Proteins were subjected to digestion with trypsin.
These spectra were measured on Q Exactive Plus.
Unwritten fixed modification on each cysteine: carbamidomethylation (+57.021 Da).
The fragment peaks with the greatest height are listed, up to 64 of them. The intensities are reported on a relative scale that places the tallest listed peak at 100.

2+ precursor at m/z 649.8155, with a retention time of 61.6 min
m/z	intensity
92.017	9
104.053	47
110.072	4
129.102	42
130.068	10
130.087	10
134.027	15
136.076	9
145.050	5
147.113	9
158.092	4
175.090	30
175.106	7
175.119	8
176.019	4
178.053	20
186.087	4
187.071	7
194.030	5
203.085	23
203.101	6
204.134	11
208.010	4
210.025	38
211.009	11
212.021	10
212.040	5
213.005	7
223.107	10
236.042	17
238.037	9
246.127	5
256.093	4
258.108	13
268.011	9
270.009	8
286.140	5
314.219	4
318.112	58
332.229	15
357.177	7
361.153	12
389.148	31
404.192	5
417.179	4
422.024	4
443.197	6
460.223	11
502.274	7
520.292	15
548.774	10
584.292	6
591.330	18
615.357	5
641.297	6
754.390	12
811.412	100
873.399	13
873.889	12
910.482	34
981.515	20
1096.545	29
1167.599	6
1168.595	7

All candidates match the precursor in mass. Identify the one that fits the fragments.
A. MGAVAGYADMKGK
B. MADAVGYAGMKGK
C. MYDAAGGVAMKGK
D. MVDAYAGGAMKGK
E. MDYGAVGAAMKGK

MADAVGYAGMKGK, option B.

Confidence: confident, 99%
What each peak is: {"y1 +K": 147.113, "y2 +G": 204.134, "y3 +K": 332.229, "y5 +GM": 520.292, "y6 +A": 591.330, "y7 +Y": 754.390, "y8 +G": 811.412, "y9 +V": 910.482, "y10 +A": 981.515, "y11 +D": 1096.545, "y11++": 548.774, "y12++ +A": 584.292, "b2 +MA": 203.085, "b3 +D": 318.112, "b4 +A": 389.148, "y1-H2O": 129.102, "y1-NH3": 130.087, "y3-H2O": 314.219, "a2": 175.090, "a4": 361.153, "p-NH3++": 641.297, "internal AD": 187.071, "internal ADA": 258.108, "internal DAV": 286.140, "internal ADAV": 357.177, "immonium M": 104.053, "immonium Y": 136.076}